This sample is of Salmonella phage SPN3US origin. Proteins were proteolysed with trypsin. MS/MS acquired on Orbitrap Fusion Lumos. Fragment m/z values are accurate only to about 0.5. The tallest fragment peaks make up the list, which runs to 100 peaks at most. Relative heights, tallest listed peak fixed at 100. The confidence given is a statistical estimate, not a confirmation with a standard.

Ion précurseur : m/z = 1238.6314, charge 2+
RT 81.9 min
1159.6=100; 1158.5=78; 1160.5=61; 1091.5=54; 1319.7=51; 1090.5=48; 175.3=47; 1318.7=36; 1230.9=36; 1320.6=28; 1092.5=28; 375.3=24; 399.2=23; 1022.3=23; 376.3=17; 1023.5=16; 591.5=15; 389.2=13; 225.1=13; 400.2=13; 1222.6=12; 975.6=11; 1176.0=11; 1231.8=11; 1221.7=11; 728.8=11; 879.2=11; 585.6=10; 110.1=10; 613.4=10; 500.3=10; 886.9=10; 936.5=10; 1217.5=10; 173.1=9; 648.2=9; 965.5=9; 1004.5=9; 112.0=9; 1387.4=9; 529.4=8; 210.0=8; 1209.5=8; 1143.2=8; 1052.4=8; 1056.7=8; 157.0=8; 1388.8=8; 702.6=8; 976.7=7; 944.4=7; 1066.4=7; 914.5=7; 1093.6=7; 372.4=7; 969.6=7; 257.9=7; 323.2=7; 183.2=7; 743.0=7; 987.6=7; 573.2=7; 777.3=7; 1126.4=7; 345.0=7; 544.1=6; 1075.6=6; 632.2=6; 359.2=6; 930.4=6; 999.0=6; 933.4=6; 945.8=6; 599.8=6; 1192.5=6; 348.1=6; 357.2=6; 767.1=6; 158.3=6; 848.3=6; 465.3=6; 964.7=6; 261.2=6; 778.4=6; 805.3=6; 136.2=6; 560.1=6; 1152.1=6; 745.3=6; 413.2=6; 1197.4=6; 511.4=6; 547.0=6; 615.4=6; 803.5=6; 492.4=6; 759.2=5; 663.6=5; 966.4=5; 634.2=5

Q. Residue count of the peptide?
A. 21 residues long.

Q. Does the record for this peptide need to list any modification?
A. The answer is no.

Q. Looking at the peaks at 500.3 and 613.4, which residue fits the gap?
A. The difference is 113.1, which corresponds to leucine or isoleucine (L/I), residue mass 113.1.

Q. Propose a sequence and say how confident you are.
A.
1. RIETLFTNDLDHGPYISETVR: 99%

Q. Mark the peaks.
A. 1158.5: y10, 1090.5: b9, 175.3: y1, 1318.7: b11, 375.3: y3, 399.2: b3, 591.5: y5, 975.6: b8, 585.6: a5, 110.1: imm(H), 613.4: b5, 500.3: b4, 886.9: b15 2+, 1004.5: y9-NH3, 157.0: y1-H2O, 976.7: b8 13C, 357.2: y3-H2O, 964.7: y8, 136.2: imm(Y)

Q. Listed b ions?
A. b3, b4, b5, b8, b9, b11 and b15.

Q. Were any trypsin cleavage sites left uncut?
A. Missed cleavages: 1; C-terminal to R1.

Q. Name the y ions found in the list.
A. y1, y3, y5, y8 and y10.